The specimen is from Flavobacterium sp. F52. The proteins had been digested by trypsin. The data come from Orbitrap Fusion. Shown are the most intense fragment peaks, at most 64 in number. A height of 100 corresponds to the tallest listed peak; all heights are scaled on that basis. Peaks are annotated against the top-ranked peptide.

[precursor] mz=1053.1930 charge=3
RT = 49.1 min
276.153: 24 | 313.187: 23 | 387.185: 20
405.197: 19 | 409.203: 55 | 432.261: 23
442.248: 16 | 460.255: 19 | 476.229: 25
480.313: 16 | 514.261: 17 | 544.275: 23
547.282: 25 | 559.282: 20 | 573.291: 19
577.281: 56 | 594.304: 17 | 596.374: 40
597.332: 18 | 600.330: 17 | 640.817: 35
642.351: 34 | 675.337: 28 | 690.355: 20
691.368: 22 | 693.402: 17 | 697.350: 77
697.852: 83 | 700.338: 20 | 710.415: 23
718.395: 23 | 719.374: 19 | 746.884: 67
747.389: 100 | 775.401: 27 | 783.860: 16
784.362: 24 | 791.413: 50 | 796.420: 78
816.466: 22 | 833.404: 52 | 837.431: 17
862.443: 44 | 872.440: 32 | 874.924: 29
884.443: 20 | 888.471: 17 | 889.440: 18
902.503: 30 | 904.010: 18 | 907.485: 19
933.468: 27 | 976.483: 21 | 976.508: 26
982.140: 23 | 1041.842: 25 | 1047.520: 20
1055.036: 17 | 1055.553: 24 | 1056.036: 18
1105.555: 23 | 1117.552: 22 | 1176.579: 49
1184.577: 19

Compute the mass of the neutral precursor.
Result 3156.557 Da; calc: (m/z − 1.00728) × 3.

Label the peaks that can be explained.
276.153 (y2+) | 405.197 (y3+) | 476.229 (y4+) | 577.281 (y5+) | 690.355 (y6+) | 791.413 (y7+) | 862.443 (y8+) | 976.483 (y9+) | 1105.555 (y10+) | 1176.579 (y11+) | 783.860 (y15++) | 833.404 (y16++) | 313.187 (b3+) | 460.255 (b4+) | 547.282 (b5+) | 775.401 (b7+) | 889.440 (b9+) | 1117.552 (b11+) | 387.185 (y3-H2O+) | 559.282 (y5-H2O+) | 544.275 (y10-H2O++) | 442.248 (b4-H2O+) | 642.351 (b6-H2O+) | 432.261 (a4+) | 1047.520 (precursor-NH3+++) | 784.362 (y15++ isotope)

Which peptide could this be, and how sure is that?
VVNFSIDGGVEYLVVMGTTAENATLTAEEK
ID confidence: firm, 99%

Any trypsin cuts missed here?
The peptide contains none.

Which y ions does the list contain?
y2, y3, y4, y5, y6, y7, y8, y9, y10, y11, y15 and y16.

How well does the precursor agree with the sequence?
The calculated m/z comes out at 1053.1918, for an error of +1.1 ppm.

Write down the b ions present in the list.
b3, b4, b5, b7, b9 and b11.